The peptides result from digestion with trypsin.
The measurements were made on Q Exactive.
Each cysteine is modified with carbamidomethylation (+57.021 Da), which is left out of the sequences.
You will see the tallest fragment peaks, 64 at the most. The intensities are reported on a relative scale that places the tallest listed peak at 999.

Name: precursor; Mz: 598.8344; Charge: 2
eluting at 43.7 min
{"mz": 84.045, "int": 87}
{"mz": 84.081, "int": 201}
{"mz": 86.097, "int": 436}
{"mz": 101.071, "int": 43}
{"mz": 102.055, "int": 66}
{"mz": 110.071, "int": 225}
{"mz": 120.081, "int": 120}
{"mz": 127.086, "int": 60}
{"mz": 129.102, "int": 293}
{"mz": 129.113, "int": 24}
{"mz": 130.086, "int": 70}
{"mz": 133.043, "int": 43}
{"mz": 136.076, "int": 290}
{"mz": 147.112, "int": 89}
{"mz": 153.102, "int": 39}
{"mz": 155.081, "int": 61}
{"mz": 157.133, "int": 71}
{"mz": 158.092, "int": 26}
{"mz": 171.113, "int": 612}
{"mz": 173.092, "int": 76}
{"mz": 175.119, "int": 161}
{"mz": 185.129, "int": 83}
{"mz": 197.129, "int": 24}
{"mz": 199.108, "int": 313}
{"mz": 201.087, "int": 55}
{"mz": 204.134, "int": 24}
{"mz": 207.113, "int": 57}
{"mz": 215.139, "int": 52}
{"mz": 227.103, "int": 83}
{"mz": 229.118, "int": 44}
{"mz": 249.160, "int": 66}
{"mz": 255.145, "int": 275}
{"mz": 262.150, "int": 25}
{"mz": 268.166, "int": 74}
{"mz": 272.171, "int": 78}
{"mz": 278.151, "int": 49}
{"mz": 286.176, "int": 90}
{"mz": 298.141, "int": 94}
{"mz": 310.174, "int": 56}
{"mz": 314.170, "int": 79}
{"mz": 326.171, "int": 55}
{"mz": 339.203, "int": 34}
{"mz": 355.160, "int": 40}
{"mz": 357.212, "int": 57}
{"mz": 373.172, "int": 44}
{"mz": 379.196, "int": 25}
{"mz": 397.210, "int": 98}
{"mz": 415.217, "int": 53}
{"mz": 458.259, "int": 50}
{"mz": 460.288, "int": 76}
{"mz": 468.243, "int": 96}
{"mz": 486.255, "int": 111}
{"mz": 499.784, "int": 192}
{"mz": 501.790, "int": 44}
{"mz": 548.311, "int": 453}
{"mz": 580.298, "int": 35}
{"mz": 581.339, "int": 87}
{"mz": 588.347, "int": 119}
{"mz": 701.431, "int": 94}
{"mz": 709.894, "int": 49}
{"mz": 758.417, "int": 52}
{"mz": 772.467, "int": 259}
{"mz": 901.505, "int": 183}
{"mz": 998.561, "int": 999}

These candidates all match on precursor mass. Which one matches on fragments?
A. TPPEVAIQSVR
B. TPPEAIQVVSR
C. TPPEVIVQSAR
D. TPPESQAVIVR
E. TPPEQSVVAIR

TPPEAIQVVSR, choice B. Ion matches (b and y): 7 for A, 11 for B, 7 for C, 7 for D and 7 for E.

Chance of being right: 99%
Peaks accounted for: y(1) at 175.119, y(2) at 262.150, y(4) at 460.288, y(5) at 588.347, y(6) at 701.431, y(7) at 772.467, y(8) at 901.505, y(9) at 998.561, y(9)++ at 499.784, y(10)++ at 548.311, b(2) at 199.108, y(1)-NH3 at 158.092, b(3)-H2O at 278.151, a(2) at 171.113, a(3) at 268.166, internal AI-CO at 157.133, internal EA-CO at 173.092, internal AI at 185.129, internal EA at 201.087, internal PE at 227.103, internal VVS at 286.176, internal PEA at 298.141, internal EAI at 314.170, immonium E-H2O at 84.045, immonium L/I at 86.097, immonium Q at 101.071, immonium E at 102.055, immonium R at 129.113